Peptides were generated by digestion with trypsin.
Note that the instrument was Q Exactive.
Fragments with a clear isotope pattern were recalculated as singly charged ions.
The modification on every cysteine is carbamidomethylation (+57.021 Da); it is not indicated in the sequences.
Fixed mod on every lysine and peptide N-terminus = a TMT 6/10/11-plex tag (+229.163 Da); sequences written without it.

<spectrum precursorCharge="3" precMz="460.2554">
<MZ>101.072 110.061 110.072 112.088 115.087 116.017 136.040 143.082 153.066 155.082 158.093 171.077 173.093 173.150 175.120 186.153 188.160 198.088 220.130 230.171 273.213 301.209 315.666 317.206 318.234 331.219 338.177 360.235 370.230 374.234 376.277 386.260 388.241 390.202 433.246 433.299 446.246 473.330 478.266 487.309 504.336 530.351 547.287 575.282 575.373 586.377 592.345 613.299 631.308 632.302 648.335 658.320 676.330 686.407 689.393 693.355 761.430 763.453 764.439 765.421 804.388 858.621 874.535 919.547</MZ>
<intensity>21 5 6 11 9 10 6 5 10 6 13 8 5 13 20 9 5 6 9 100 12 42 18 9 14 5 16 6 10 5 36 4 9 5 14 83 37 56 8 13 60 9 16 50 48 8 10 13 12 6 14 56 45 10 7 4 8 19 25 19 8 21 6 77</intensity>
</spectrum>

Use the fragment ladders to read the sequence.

Converting the precursor at m/z 460.2554 (3+) to neutral mass gives 1377.744 Da.

y series read C-terminus first; origin at water plus a proton (19.018):
y1 376.277: +357.259 = K(+229.16)
y2 433.299: +57.022 = G
y3 504.336: +71.037 = A
y4 575.373: +71.037 = A
Subtract the last y ion from the whole peptide (MH+): 803.38 = a gap, not read here

Series: b; read from: N-terminus; start: a proton (1.007):
b1 301.209: +300.202 = A with the terminal +229.16
b3 575.282: +274.073 = perhaps C(+57.02) + N (order unknown)
b4 676.330: +101.048 = T
b5 804.388: +128.058 = Q

The steps fix A{274.073}TQAAGK, where a mass stands for residues that they leave open.

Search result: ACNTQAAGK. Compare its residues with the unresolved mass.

- C(+57.02)N: calculated 274.074, observed 274.073
Total: 1377.744 Da calculated, 1377.744 Da from the precursor.

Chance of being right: 99%
Explained peaks: y_1 (376.277), y_2 (433.299), y_3 (504.336), y_4 (575.373), b_1 (301.209), b_3 (575.282), b_4 (676.330), b_5 (804.388), y_3-17 (487.309), y_5-17 (686.407), b_4-18 (658.320), a_1 (273.213), a_2 (433.246), a_3 (547.287), a_4 (648.335), int. AA-28 (115.087), int. AA (143.082), immonium Q (101.072), tag ion (230.171)